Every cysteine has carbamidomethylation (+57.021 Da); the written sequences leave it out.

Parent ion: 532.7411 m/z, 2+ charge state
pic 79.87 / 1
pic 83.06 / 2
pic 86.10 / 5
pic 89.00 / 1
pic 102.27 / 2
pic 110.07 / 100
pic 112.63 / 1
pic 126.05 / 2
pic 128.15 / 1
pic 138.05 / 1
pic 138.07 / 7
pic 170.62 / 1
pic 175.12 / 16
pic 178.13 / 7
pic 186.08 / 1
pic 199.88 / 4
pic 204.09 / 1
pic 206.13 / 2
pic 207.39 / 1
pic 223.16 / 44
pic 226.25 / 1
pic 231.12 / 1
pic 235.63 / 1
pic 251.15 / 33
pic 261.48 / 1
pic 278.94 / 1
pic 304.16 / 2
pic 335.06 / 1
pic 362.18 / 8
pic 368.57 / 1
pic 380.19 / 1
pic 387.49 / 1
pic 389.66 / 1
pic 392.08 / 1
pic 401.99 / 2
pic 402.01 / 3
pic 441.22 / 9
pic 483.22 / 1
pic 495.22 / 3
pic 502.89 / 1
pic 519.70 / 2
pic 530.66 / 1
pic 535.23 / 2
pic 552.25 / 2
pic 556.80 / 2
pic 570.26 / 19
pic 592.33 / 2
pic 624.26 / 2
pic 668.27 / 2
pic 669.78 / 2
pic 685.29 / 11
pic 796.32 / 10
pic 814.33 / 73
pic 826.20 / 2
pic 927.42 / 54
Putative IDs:
* HLEDEHER (very strong, 99%)
PTMs: none | Cleavages seen: 7 of 7 | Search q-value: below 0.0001 | Source protein: ATP synthase F1 subunit epsilon (G4VN13) | Protein's organism: Schistosoma mansoni | Neutral mass: 1063.468 Da
Fragment ions:
110.07  imm H
814.33  y6
927.42  y7
223.16  a2
251.15  b2
570.26  y4
175.12  y1
685.29  y5
796.32  y6-H2O
441.22  y3
362.18  b3-H2O
86.10  imm L/I
495.22  b4
552.25  y4-H2O
624.26  b5
304.16  y2
668.27  y5-NH3
380.19  b3

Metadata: The sample under study is from Schistosoma mansoni. The sample: material: esophageal fragment; time: adult, 45 days after mouse infection. Enzyme used for proteolysis: trypsin.